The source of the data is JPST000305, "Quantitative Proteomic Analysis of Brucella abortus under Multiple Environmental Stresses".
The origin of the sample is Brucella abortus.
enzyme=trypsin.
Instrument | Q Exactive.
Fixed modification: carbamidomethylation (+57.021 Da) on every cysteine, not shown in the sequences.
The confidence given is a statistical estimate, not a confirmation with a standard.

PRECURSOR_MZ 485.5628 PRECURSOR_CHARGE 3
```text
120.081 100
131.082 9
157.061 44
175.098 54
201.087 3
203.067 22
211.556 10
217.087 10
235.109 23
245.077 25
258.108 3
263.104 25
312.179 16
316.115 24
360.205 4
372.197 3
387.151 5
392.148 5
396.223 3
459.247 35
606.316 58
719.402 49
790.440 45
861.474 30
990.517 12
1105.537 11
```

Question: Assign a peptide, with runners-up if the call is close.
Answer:
1. SDFDEAALFFHR	secure, 99%

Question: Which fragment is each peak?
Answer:
imm F	120.081
internal EA	201.087
b2	203.067
internal DF-CO	235.109
internal DE	245.077
internal DF	263.104
y2	312.179
internal DEA	316.115
y5(2+)	360.205
internal DEAA	387.151
internal FDE	392.148
y3	459.247
y4	606.316
y5	719.402
y6	790.440
y7	861.474
y8	990.517
y9	1105.537

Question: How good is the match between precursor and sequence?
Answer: The calculated m/z equals 485.5615; accordingly, the error equals +2.7 ppm.

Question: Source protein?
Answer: MaeB, NADP-dependent malic enzyme (maeB, Q57DB2), residues 12 to 23.